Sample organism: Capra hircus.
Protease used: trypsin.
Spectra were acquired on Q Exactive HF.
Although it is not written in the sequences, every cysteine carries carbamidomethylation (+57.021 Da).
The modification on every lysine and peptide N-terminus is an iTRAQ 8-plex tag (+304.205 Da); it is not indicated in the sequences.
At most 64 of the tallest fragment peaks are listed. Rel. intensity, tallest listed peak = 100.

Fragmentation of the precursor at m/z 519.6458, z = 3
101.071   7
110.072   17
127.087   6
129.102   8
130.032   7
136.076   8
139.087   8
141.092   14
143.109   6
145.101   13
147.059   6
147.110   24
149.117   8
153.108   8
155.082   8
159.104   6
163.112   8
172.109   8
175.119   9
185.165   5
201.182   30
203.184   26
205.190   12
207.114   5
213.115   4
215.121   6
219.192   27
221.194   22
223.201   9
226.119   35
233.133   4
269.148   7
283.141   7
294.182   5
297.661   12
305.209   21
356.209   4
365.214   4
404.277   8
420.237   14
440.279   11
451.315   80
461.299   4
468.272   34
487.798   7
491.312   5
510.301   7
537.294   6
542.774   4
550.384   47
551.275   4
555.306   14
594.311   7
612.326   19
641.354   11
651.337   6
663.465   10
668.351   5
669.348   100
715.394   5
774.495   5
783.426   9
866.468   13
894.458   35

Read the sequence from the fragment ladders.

Since the precursor at m/z 519.6458 has charge 3+, its neutral mass is 1555.916 Da.

Beginning at water plus a proton (19.018), read the y ions from the C-terminus:
y1 451.315: +432.297 = K(+304.21)
y2 550.384: +99.069 = V
y3 663.465: +113.081 = L/I
The gap from the last y ion to the whole peptide (MH+) is 893.46, which corresponds to residues left unassigned

Starting from a proton (1.007), the b series reads from the N-terminus:
b1 468.272: +467.265 = Y with the terminal +304.21
b2 555.306: +87.034 = S
b3 612.326: +57.020 = G
b4 669.348: +57.022 = G
b6 894.458: +225.110 = a gap (could be P + Q, in either order)
MH+ - H2O - last b ion: 644.45 = residues left unassigned

That gives YSGG<225.110>LVK; these steps do not settle the rest. Mass does not tell L from I, so L stands for either.

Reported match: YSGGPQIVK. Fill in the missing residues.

- PQ: calculated 225.111, observed 225.110
Whole peptide: calculated 1555.918 Da, measured 1555.916.

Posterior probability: 0.99
Fragment annotation: y1 +K 451.315, y2 +V 550.384, y3 +I 663.465, b1 +Y 468.272, b2 +S 555.306, b3 +G 612.326, b4 +G 669.348, b6 +PQ 894.458, y4-NH3 774.495, b2-H2O 537.294, b3-H2O 594.311, b4-H2O 651.337, a1 440.279, a4 641.354, a6 866.468, internal-GP-CO 127.087, internal-GP 155.082, internal-PQ 226.119, imm. Q 101.071, imm. Y 136.076, intact tag 305.209